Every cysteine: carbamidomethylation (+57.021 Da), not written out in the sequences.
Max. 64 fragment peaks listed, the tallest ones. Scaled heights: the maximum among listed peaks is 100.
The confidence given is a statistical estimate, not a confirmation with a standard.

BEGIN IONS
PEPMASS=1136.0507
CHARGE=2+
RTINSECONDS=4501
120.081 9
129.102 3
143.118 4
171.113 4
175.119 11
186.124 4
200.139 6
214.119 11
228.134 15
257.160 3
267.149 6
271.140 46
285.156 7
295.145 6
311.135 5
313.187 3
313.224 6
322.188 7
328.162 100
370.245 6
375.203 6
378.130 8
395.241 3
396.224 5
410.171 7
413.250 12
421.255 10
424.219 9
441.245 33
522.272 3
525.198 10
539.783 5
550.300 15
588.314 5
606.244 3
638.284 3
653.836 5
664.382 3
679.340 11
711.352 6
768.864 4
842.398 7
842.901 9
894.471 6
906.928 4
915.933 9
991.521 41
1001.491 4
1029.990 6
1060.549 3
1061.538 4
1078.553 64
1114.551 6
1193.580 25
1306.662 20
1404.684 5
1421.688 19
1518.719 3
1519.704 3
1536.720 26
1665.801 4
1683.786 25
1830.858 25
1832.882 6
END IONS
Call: (+43.01)-GIGGIFFDDLDSPSKEEVFR (0.99)
PTMs: carbamylation on the N-terminus
Chemical formula: C102H151N25O34
Calculated mass: 2270.0855 Da
Mass error: +0.6 ppm
Backbone bonds with an ion: 17 of 19
From protein: Oxygen-dependent coproporphyrinogen-III oxidase, mitochondrial (CPOX, P36551)
Protein positions: 333-352
Protein's organism: Homo sapiens
Precursor neutral mass: 2270.087 Da
Matched peaks:
- b4, 328.162
- y9, 1078.553
- b3, 271.140
- y8, 991.521
- b5, 441.245
- y13, 1536.720
- y14, 1683.786
- y10, 1193.580
- y15, 1830.858
- y11, 1306.662
- y12, 1421.688
- y4, 550.300
- internal IGG, 228.134
- a5, 413.250
- y1, 175.119
- b2, 214.119
- y5, 679.340
- y3, 421.255
- internal FFDD, 525.198
- y15 2+, 915.933
- y14 2+ M+1, 842.901
- imm(F), 120.081
- internal FDD, 378.130
- internal FFD, 410.171
- y2, 322.188
- y14 2+, 842.398
- y7, 894.471
- internal FF, 295.145
- internal FF-CO, 267.149
- internal GGIF, 375.203
- y12 2+, 711.352
- y11 2+, 653.836
- b6, 588.314
- internal IG-CO, 143.118
- y13 2+, 768.864
- internal IG, 171.113
- y15-H2O 2+, 906.928
- a2, 186.124
- y13-NH3, 1519.704
- y9-H2O, 1060.549
- internal PSK, 313.187
- y13-H2O, 1518.719

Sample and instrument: The specimen is from Homo sapiens. Sample details: clinical group: histologically normal; time: fetal; material: ovary; extract: basic reversed-phase peptide fractionation; method: basic reversed-phase fractionation, LTQ Orbitrap Elite; fraction: 18. Cleaved with trypsin. Fragmented by HCD.